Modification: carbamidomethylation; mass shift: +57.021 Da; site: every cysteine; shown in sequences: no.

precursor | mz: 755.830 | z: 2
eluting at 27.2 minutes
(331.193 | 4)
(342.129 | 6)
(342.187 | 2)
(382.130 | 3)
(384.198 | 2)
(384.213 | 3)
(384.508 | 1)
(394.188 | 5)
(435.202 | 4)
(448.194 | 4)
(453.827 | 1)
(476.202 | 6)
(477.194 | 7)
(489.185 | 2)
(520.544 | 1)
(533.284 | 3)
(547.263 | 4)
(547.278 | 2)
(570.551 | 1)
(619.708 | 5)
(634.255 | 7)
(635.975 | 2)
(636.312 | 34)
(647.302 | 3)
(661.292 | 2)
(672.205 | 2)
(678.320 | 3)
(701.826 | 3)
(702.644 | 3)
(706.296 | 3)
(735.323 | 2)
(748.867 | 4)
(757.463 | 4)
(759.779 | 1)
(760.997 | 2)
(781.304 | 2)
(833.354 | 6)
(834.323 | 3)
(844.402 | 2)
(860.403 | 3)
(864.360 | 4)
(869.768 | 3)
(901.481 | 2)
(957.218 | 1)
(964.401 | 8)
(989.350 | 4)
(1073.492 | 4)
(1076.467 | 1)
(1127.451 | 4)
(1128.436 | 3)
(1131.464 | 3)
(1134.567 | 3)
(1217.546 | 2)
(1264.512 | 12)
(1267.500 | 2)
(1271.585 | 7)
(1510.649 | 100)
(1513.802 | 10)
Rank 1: VFHYMGEPDEMR
Probability: 0.99
Formula: C66H95N17O20S2; Theoretical neutral mass: 1509.6381 Da; Explained intensity: 46%; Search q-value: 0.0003; Order not shown by the fragments: P8-D9, E10-R12
Identified fragments:
(331.193 | 4) unassigned
(342.129 | 6) unassigned
(342.187 | 2) unassigned
(382.130 | 3) unassigned
(384.198 | 2) b(3)
(384.213 | 3) unassigned
(384.508 | 1) unassigned
(394.188 | 5) unassigned
(435.202 | 4) y(3)
(448.194 | 4) unassigned
(453.827 | 1) unassigned
(476.202 | 6) unassigned
(477.194 | 7) unassigned
(489.185 | 2) unassigned
(520.544 | 1) unassigned
(533.284 | 3) unassigned
(547.263 | 4) b(4)
(547.278 | 2) unassigned
(570.551 | 1) unassigned
(619.708 | 5) unassigned
(634.255 | 7) unassigned
(635.975 | 2) unassigned
(636.312 | 34) unassigned
(647.302 | 3) unassigned
(661.292 | 2) unassigned
(672.205 | 2) unassigned
(678.320 | 3) b(5)
(701.826 | 3) unassigned
(702.644 | 3) unassigned
(706.296 | 3) y(11)++
(735.323 | 2) b(6)
(748.867 | 4) unassigned
(757.463 | 4) unassigned
(759.779 | 1) unassigned
(760.997 | 2) unassigned
(781.304 | 2) unassigned
(833.354 | 6) y(7)
(834.323 | 3) unassigned
(844.402 | 2) unassigned
(860.403 | 3) unassigned
(864.360 | 4) b(7)
(869.768 | 3) unassigned
(901.481 | 2) unassigned
(957.218 | 1) unassigned
(964.401 | 8) y(8)
(989.350 | 4) unassigned
(1073.492 | 4) unassigned
(1076.467 | 1) b(9)
(1127.451 | 4) y(9)
(1128.436 | 3) unassigned
(1131.464 | 3) unassigned
(1134.567 | 3) unassigned
(1217.546 | 2) unassigned
(1264.512 | 12) y(10)
(1267.500 | 2) unassigned
(1271.585 | 7) unassigned
(1510.649 | 100) prec
(1513.802 | 10) unassigned

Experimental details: organism=Caulobacter vibrioides NA1000. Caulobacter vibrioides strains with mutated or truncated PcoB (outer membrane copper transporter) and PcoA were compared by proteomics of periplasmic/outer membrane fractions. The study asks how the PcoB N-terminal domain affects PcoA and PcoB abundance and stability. Sample conditions: strain: NA1000; medium: PYE. Protein digestion was performed with trypsin. MS/MS acquired on timsTOF Pro.